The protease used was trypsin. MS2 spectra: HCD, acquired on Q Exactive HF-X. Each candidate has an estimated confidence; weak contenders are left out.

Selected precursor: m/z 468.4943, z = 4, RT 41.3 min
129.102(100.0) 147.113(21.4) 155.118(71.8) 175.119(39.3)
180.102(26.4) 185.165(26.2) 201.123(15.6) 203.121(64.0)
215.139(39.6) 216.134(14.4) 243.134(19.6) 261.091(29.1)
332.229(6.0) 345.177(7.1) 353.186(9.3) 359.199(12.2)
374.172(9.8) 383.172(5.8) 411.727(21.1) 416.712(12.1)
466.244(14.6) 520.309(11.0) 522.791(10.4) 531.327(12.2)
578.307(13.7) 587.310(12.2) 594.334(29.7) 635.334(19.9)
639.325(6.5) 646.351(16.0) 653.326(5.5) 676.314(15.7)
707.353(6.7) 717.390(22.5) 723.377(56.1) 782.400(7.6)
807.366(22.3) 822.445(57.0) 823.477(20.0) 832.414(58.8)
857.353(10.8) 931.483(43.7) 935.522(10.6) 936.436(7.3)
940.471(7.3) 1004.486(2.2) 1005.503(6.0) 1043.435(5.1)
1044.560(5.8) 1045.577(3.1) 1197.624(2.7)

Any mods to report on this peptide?
The answer is no.

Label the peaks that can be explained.
y1 +R: 175.119
y4 +QYK: 594.334
y5 +E: 723.377
y6 +V: 822.445
y6++: 411.727
y7 +I: 935.522
y9 +DF: 1197.624
y11++ +SE: 707.353
b2 +IS: 201.123
b8: 936.436
y5-H2O++: 353.186
int(SKE): 345.177

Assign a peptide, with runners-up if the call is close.
ISKESEDFIVEQYKR [99%]
Probably mixed in: LM[Oxidation]GFASFDSTKGK (3+), giving y1 147.113, y3 332.229, y5 520.309, y6 635.334, y7 782.400, y9 940.471